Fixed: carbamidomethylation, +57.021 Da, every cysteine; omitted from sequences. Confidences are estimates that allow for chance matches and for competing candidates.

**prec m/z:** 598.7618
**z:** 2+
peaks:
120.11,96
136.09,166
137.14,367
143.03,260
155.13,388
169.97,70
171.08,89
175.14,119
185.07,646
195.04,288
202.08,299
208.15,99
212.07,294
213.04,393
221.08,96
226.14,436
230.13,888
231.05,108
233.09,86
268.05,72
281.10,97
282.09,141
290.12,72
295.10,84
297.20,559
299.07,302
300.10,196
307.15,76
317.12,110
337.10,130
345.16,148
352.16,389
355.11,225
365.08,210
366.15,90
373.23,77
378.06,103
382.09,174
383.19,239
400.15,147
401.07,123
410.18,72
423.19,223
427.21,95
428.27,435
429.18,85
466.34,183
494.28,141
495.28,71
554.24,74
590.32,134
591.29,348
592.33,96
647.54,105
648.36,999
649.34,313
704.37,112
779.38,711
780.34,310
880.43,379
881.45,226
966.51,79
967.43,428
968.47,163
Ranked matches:
1. DNSTMGYMAAK[Label:13C(6)15N(2)] - high
PTMs: a heavy SILAC label on K11
Molecular formula: C42[13C]6H77N11[15N]2O18S2
Monoisotopic mass: 1195.5093 Da
Error: -0.2 ppm
Share of listed intensity explained: 61%
Bond coverage: 9 of 10
From protein: Heat shock protein HSP 90-alpha (HSP90AA1, P07900)
Protein positions: 621-631
Organism: Homo sapiens
Fragment annotation: {"imm. Y": 136.09, "y1-H2O": 137.14, "y1": 155.13, "a2": 202.08, "y2-H2O": 208.15, "b2-H2O": 212.07, "b2-NH3": 213.04, "y2": 226.14, "b2": 230.13, "y3": 297.20, "b3-H2O": 299.07, "b3": 317.12, "b4-H2O": 400.15, "y4-H2O": 410.18, "y4": 428.27, "y4 iso1": 429.18, "y5": 591.29, "y5 iso1": 592.33, "y6": 648.36, "y6 iso1": 649.34, "y7": 779.38, "y7 iso1": 780.34, "y8": 880.43, "y8 iso1": 881.45, "y9": 967.43, "y9 iso1": 968.47}

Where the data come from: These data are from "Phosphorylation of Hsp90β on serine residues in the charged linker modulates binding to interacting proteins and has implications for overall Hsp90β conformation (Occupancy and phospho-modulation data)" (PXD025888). The sample is from Homo sapiens. Data were collected on Orbitrap Fusion. MS2 resolution: low (0.5 m/z tolerance).